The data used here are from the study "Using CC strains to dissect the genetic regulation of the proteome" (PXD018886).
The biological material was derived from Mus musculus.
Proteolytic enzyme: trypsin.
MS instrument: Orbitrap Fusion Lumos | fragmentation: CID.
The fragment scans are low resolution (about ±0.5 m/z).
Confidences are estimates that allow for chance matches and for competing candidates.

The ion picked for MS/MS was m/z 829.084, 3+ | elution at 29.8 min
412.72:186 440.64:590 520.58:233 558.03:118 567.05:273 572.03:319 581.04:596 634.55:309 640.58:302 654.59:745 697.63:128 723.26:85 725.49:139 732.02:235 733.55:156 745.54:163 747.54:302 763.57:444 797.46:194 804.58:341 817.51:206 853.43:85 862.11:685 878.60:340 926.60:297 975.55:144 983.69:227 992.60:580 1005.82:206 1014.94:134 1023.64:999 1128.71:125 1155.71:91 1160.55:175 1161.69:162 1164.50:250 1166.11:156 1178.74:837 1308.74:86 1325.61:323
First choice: (+229.16)-PIPC(+57.02)QPTHFWNDENGSK(+229.16) [99%]
Mods: a TMT 6/10/11-plex tag on the N-terminus, carbamidomethylation on C4 and a TMT 6/10/11-plex tag on K17 | Monoisotopic mass: 2484.2262 Da | Share of listed intensity explained: 66% | Organism: Mus musculus | Residues the ladder does not order: P1-C4, Q5-T7, G15-K17
Labelled peaks:
y3: 520.58
b8-H2O^2: 572.03
b8^2: 581.04
y4: 634.55
b9^2: 654.59
b4: 697.63
y10^2: 732.02
y5-H2O: 745.54
b10^2: 747.54
y5: 763.57
b11^2: 804.58
b12^2: 862.11
y6: 878.60
b13^2: 926.60
b14^2: 983.69
y7: 992.60
y15^2 or b7: 1023.64
y8: 1178.74
y9-NH3: 1308.74